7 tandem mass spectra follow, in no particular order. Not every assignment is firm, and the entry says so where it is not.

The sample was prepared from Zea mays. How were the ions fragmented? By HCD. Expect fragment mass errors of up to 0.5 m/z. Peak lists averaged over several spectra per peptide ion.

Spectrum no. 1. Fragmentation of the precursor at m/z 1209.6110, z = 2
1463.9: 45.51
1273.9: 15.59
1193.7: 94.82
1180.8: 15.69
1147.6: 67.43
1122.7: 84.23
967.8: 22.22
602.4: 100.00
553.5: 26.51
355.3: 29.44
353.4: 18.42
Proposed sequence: IQIEDDLQNGVAGAVPVPPDEGGK
Match probability: 0.90
Formula: C104H168N28O38
Intensity explained: 72%
Protein's organism: Zea mays
Fragment matches:
  602.4 y6
  1193.7 y13
  1122.7 y12
  1463.9 y16
  355.3 b3
  967.8 y20++

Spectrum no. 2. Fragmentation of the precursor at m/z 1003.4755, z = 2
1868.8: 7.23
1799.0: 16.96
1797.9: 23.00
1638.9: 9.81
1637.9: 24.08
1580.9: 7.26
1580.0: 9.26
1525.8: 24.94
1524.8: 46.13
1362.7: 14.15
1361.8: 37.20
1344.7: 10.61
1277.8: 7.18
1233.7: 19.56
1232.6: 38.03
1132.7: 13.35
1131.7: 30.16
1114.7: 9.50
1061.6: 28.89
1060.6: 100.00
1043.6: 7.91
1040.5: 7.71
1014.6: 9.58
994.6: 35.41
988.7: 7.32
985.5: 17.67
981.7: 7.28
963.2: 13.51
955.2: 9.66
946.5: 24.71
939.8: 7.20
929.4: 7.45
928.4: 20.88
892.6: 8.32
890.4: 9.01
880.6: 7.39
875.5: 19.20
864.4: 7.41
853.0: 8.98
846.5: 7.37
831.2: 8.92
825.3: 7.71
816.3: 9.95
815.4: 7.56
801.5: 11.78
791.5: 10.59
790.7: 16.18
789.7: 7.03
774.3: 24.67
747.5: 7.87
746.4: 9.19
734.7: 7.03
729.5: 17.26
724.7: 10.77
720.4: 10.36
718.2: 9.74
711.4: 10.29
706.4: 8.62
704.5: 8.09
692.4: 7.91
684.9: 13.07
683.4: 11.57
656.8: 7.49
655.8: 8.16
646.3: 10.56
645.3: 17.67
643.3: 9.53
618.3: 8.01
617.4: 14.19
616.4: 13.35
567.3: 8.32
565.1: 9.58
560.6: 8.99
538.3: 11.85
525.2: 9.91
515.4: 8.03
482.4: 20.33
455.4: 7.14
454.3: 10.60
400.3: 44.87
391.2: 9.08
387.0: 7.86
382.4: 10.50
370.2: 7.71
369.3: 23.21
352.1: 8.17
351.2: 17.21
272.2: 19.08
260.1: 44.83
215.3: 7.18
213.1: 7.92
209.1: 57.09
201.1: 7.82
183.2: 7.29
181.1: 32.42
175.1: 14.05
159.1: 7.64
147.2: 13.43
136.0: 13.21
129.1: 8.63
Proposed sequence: HAC(+57.02)LYETAPAYLTDQPR
Match probability: 0.99
Formula: C88H132N24O28S
Intensity explained: 62%
Fragment matches:
  1060.6 y9
  209.1 b2
  1524.8 y13
  400.3 y3
  1232.6 y11
  1361.8 y12
  994.6 precursor-H2O++
  181.1 a2
  1131.7 y10
  1061.6 y9 isotope
  1525.8 y13 isotope
  946.5 b8
  774.3 b6
  1637.9 y14
  369.3 b3
  1797.9 y15
  928.4 b8-H2O
  482.4 b4 or y8++
  1233.7 y11 isotope
  875.5 b7
  272.2 y2
  645.3 b5
  729.5 y6
  351.2 b3-H2O
  1799.0 y15 isotope
  617.4 a5
  1362.7 y12 isotope
  175.1 y1
  616.4 y5
  1132.7 y10 isotope
  1344.7 y12-NH3
  454.3 a4
  382.4 y3-H2O
  711.4 y6-H2O
  1638.9 y14 isotope
  746.4 a6
  892.6 y7
  515.4 y4
  370.2 b3 isotope
  929.4 b8-H2O isotope
  1868.8 y16
  1277.8 b11

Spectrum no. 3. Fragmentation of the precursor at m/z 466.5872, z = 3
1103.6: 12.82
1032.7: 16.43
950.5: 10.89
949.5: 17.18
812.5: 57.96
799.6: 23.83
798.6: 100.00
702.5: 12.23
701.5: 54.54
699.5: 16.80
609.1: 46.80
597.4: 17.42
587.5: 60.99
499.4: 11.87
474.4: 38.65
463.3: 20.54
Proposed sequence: HMPPHPNIVSLR
Match probability: 0.99
Formula: C62H100N20O15S
Intensity explained: 63%
Fragment matches:
  798.6 y7
  587.5 y5
  701.5 y6
  474.4 y4
  799.6 y7 isotope
  463.3 b4
  1032.7 y9
  702.5 y6 isotope

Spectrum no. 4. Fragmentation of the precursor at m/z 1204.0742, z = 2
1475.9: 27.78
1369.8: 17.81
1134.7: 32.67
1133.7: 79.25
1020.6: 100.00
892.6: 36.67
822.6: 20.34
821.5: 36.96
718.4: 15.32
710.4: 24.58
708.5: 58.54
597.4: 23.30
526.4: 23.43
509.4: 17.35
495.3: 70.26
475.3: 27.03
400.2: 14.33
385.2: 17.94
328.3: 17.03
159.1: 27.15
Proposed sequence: GTIDDDEWDQVIGAAINVYANK
Match probability: 0.90
Formula: C105H159N27O38
Intensity explained: 69%
Fragment matches:
  1020.6 y10
  1133.7 y11
  495.3 y4
  708.5 y6
  821.5 y7
  892.6 y8
  1134.7 y11 isotope
  1475.9 y14
  822.6 y7 isotope
  718.4 a7

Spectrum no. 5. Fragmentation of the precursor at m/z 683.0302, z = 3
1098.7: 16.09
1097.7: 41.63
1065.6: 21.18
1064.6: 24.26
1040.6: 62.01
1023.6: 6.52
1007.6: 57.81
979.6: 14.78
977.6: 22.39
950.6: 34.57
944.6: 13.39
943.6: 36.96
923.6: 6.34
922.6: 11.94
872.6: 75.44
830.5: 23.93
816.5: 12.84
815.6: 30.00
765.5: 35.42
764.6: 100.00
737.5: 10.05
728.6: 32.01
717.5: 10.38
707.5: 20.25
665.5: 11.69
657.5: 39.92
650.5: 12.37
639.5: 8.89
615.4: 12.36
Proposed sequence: HYPLGPVWGPAGSAVVSQPK
Match probability: 0.90
Formula: C96H143N25O25
Intensity explained: 80%
Fragment matches:
  764.6 b7
  872.6 y9
  1040.6 y11
  1007.6 b9
  1097.7 y12
  657.5 y6
  943.6 y10
  765.5 b7 isotope
  950.6 b8
  728.6 y7
  815.6 y8
  1098.7 y12 isotope
  979.6 a9
  944.6 y10 isotope
  816.5 y8 isotope
  922.6 a8
  665.5 b6
  639.5 y6-H2O
  1023.6 y11-NH3

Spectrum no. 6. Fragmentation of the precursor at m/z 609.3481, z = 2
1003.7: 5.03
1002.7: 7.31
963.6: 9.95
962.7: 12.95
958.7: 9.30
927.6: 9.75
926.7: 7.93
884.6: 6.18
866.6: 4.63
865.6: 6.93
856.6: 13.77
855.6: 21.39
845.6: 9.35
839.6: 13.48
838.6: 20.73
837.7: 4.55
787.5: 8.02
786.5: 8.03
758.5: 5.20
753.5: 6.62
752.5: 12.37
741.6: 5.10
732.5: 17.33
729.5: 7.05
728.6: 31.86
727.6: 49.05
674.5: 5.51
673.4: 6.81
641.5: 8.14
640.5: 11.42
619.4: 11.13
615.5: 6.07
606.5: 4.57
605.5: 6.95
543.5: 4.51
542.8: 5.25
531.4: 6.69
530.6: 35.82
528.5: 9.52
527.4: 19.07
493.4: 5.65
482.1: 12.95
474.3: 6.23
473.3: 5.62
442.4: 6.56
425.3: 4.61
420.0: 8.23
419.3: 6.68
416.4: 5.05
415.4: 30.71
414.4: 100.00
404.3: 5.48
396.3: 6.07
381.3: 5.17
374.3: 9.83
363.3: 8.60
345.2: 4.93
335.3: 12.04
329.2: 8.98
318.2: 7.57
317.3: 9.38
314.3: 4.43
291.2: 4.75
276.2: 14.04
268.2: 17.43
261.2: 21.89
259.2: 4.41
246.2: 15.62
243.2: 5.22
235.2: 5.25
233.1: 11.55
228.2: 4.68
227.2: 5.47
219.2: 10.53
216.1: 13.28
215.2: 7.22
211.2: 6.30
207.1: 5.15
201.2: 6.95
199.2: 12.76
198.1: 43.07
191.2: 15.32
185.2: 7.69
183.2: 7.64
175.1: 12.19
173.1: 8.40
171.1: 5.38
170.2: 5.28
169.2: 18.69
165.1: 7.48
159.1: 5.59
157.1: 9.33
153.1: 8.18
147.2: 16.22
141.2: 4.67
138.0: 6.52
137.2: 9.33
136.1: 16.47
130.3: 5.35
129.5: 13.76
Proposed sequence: GSAFQSLLPAVK
Match probability: 0.99
Formula: C56H92N14O16
Intensity explained: 41%
Fragment matches:
  414.4 y4
  727.6 y7
  198.1 b3-H2O
  415.4 y4 isotope
  855.6 y8
  838.6 y8-NH3
  527.4 y5
  147.2 y1
  246.2 y2
  856.6 y8 isotope
  839.6 y8-NH3 isotope
  216.1 b3
  335.3 a4
  640.5 y6
  317.3 y3
  363.3 b4
  786.5 b8-H2O
  1002.7 y9
  673.4 b7-H2O
  474.3 b5-NH3
  884.6 b9-NH3
  396.3 y4-H2O
  473.3 b5-H2O
  1003.7 y9 isotope
  345.2 b4-H2O
  837.7 y8-H2O

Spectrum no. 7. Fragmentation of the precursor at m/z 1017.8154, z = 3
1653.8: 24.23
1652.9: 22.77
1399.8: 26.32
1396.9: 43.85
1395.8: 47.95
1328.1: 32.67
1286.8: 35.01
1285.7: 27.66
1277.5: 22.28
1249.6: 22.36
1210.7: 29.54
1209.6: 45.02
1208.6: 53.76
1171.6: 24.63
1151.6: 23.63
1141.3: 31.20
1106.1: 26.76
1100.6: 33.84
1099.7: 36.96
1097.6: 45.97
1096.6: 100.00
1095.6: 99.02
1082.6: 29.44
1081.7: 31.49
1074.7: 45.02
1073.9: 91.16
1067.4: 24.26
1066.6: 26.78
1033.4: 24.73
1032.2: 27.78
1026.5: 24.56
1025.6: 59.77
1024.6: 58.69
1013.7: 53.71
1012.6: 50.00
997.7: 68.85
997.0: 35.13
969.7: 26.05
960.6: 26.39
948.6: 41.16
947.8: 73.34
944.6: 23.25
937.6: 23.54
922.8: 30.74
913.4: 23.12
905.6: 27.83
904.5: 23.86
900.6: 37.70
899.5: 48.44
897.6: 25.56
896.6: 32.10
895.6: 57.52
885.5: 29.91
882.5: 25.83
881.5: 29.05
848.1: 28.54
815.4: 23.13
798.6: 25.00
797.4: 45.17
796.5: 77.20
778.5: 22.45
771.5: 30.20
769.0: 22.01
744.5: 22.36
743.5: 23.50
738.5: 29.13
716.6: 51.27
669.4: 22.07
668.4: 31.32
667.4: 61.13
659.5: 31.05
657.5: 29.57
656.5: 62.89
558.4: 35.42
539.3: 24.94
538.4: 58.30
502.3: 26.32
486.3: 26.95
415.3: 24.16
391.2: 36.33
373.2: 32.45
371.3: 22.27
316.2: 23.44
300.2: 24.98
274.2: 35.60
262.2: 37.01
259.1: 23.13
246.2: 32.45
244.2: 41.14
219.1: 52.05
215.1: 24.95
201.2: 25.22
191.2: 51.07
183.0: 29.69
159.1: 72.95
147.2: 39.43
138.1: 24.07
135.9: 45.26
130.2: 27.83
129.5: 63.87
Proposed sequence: KIEDAVDGAISWLDSN(+0.98)QLAEVEEFEDK
Match probability: 0.50
Runners-up: KIEDAVDGAISWLDSNQ(+0.98)LAEVEEFEDK (confidence 0.45)
Protein's organism: Zea mays
Fragment matches (first sequence):
  1095.6 y9
  796.5 y6
  159.1 W immonium
  656.5 b6
  667.4 y5
  1024.6 y8
  538.4 y4
  895.6 y7
  1208.6 y10
  1012.6 b10
  899.5 b9
  1395.8 b25++
  797.4 y6 isotope
  1209.6 y10 isotope
  147.2 y1
  262.2 y2
  1099.7 b11
  391.2 y3
  896.6 y7 isotope
  668.4 y5 isotope
  1141.3 y20++
  922.8 b17++
  771.5 b7
  657.5 b6 isotope
  881.5 b9-H2O
  130.2 y1-NH3
  1285.7 b12
  486.3 b4
  539.3 y4 isotope
  743.5 a7
  778.5 y6-H2O
  371.3 b3